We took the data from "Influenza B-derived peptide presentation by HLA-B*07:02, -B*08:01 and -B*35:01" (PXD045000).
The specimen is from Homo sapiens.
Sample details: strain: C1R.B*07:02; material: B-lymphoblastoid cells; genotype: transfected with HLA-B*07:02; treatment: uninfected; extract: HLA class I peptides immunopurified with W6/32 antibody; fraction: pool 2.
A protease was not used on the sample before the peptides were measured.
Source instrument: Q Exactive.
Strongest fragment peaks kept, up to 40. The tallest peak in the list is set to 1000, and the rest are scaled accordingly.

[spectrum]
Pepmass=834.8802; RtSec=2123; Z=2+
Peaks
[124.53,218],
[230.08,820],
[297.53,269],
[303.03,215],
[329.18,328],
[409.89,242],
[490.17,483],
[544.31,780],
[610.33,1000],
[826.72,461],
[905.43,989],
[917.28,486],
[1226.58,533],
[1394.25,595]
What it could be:
* DNYSANVM(ox)VDSKPVN	highly likely
PTMs: oxidation on M8
Chemical formula: C69H109N19O27S
Calculated mass: 1667.7461 Da
Mass error: -0.2 ppm
Explained intensity: 39%
Backbone bonds with an ion: 4 of 14
Species: Homo sapiens
Peak annotations:
230.08 b(2)
329.18 y(3)
544.31 y(5)
905.43 y(8)